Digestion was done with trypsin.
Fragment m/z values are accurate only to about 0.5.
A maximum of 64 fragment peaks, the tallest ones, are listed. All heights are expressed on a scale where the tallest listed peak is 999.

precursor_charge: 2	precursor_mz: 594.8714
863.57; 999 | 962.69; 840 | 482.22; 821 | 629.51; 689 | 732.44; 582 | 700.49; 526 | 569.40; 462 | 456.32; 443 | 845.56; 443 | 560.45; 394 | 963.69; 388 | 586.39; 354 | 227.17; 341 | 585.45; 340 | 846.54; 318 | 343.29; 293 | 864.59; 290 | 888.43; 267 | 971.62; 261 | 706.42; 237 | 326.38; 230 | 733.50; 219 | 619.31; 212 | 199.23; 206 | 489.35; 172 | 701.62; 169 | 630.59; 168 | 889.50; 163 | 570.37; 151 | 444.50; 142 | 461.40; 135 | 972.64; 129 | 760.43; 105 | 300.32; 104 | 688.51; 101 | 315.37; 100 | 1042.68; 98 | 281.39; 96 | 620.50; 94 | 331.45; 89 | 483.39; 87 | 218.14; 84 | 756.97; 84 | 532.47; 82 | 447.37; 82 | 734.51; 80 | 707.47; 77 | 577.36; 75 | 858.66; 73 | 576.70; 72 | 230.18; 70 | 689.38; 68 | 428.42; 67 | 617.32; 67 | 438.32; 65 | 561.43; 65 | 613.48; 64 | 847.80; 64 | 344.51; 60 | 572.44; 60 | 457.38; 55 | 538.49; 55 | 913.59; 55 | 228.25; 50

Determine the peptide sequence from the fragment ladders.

Precursor (2+) at m/z 594.8714: neutral mass 1187.728 Da.

y series, C-terminal residue first, counted from water plus a proton (19.018):
y2 218.14: +199.12 = maybe A + K/Q; order not shown
y4 444.50: +226.36 = maybe E + P, or L/I + L/I; order not shown
y5 572.44: +127.94 = K/Q
y6 629.51: +57.07 = G
y7 700.49: +70.98 = A
y8 863.57: +163.08 = Y
y9 962.69: +99.12 = V
Whole peptide (MH+) minus the last y ion: 226.05 = maybe E + P, or L/I + L/I; order not shown

b-ion series, N-terminus onward, starting at 1.007 (a proton):
b2 227.17: +226.16 = maybe E + P, or L/I + L/I; order not shown
b3 326.38: +99.21 = V
b4 489.35: +162.97 = Y
b5 560.45: +71.10 = A
b6 617.32: +56.87 = G
b8 858.66: +241.34 = maybe K/Q + L/I; order not shown
b9 971.62: +112.96 = L/I
b10 1042.68: +71.06 = A
Subtract the last b ion from the whole peptide (MH+, less water): 128.04 = K/Q

Between the cleavages of b 858.66 and y 444.50, by the precursor mass: 113.42 = L/I

Reading, N- to C-terminus: [226.16]VYAG(K/Q)LLA(K/Q) (unresolved stretches are given as masses). Each L may be isoleucine.

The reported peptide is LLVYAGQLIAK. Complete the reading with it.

226.16 Da is LL, whose residues add up to 226.168.
Calculated mass 1187.728 Da; observed 1187.728 Da.

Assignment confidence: very strong, 99%
Assignments: 199.23 is a(2) | 218.14 is y(2) | 227.17 is b(2) | 315.37 is y(6)(2+) | 326.38 is b(3) | 444.50 is y(4) | 461.40 is a(4) | 482.22 is y(9)(2+) | 489.35 is b(4) | 538.49 is y(10)(2+) | 560.45 is b(5) | 561.43 is b(5) M+1 | 572.44 is y(5) | 585.45 is precursor-H2O(2+) | 617.32 is b(6) | 629.51 is y(6) | 630.59 is y(6) M+1 | 700.49 is y(7) | 701.62 is y(7) M+1 | 858.66 is b(8) | 863.57 is y(8) | 864.59 is y(8) M+1 | 962.69 is y(9) | 963.69 is y(9) M+1 | 971.62 is b(9) | 972.64 is b(9) M+1 | 1042.68 is b(10)